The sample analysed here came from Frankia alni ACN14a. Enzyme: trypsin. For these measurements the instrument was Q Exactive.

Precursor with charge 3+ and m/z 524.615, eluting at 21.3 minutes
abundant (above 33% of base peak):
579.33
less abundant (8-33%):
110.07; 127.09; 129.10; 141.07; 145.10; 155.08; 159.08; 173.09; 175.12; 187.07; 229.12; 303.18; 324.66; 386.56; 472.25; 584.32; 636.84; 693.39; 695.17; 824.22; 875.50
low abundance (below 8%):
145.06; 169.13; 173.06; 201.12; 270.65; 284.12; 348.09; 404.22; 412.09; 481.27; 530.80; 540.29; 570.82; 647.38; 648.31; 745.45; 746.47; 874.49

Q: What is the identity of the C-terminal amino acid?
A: R, arginine.

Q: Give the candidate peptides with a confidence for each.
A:
* GEIDPVAERHPVPR: very high

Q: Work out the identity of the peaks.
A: 579.33 is y10 2+ | 187.07 is b2 | 636.84 is y11 2+ | 159.08 is a2 | 175.12 is y1 | 693.39 is y12 2+ | 303.18 is y5 2+ | 110.07 is immonium H | 229.12 is internal-ID | 481.27 is y8 2+ | 570.82 is y10-NH3 2+ | 201.12 is internal-ID-CO | 530.80 is y9 2+